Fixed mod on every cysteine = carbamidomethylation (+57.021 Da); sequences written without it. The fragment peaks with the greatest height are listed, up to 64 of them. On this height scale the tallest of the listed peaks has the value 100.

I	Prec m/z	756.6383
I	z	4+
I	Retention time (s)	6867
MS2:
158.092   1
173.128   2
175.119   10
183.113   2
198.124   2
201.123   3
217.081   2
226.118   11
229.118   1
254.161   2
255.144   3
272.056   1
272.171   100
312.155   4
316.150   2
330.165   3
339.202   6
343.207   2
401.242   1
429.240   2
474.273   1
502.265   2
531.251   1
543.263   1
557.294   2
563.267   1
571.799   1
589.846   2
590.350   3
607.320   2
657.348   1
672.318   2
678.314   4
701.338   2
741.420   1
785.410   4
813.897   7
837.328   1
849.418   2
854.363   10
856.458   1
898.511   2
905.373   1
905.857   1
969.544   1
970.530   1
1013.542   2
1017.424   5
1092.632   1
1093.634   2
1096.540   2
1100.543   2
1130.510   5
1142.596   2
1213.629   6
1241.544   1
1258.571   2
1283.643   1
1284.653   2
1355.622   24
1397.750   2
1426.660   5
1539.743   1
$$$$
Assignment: ISEVLDKLDEALAPQLYPPREDGSDPR
Est. probability: 99%
PTMs: none
Formula: C132H211N35O46
Calculated monoisotopic mass: 3022.5247 Da
Matched intensity: 65%
Bond coverage: 13 of 26
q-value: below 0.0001
Observed mass: 3022.524 Da
Fragment assignments: y(1)-17 at 158.092, a(2) at 173.128, y(1) at 175.119, b(2)-18 at 183.113, PQ-28 internal at 198.124, b(2) at 201.123, SE internal at 217.081, PQ internal at 226.118, EV internal at 229.118, y(2)-18 at 254.161, y(2)-17 at 255.144, y(2) at 272.171, b(3)-18 at 312.155, SEV internal at 316.150, b(3) at 330.165, PQL internal at 339.202, PQLY internal at 502.265, y(5) at 531.251, y(10)^2 at 563.267, b(10)^2 at 571.799, b(11)^2 at 607.320, b(6) at 657.348, y(12)^2 at 701.338, y(14)^2 at 813.897, y(15)^2 at 849.418, b(9) at 1013.542, b(10) at 1142.596, b(11) at 1213.629, b(13) at 1397.750

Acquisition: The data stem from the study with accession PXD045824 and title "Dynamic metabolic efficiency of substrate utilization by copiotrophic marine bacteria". The study's record names Alteromonas macleodii and Ruegeria pomeroyi DSS-3. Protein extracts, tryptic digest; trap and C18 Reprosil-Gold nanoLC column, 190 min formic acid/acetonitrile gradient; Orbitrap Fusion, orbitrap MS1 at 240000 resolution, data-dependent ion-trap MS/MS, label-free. The proteins were cleaved with trypsin. Recorded on Orbitrap Fusion.